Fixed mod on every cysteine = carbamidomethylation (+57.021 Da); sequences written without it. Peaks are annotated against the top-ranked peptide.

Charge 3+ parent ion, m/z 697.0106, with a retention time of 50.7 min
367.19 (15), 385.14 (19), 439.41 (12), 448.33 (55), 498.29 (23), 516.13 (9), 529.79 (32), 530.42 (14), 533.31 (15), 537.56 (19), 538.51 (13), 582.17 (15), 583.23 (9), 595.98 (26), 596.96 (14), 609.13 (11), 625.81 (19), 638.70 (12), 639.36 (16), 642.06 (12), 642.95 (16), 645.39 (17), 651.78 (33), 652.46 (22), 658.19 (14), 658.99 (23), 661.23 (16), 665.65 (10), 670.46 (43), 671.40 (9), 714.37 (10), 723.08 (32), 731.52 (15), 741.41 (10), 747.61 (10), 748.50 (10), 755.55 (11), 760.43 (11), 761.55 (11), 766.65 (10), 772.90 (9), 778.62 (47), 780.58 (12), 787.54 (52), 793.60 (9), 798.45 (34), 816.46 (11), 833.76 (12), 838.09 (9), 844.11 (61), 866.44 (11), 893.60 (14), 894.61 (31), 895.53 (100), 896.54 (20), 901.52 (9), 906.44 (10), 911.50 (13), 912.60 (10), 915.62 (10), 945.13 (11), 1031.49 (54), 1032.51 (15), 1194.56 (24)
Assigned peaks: {"385.14": "b3-H2O", "439.41": "y9-H2O++ or y12+++", "448.33": "y9++", "498.29": "b4-H2O", "529.79": "y10++", "533.31": "y5", "645.39": "b5", "670.46": "y6", "671.40": "y6 iso1", "723.08": "y13++", "741.41": "y7", "778.62": "b13++ or y14-H2O++", "787.54": "y14++", "798.45": "y8", "844.11": "y15++", "894.61": "y16++", "895.53": "y9", "896.54": "y9 iso1", "906.44": "b16-H2O++", "915.62": "b16++", "1031.49": "b8", "1032.51": "b8 iso1", "1194.56": "b9"}
Putative peptide: [Formyl]-WSTLEEKEYPGAHTATIK
Confidence in the match: 0.70
Also possible: WS[Formyl]TLEEKEYPGAHTATIK, 0.20
The peaks do not settle the modification site.

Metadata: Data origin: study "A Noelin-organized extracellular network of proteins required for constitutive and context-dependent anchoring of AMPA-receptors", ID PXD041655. Organisms in this study: Mus musculus and Rattus norvegicus. Proteins were subjected to digestion with trypsin. Spectra were acquired by CID fragmentation. Fragments were measured at unit resolution, so match them within 0.5 m/z.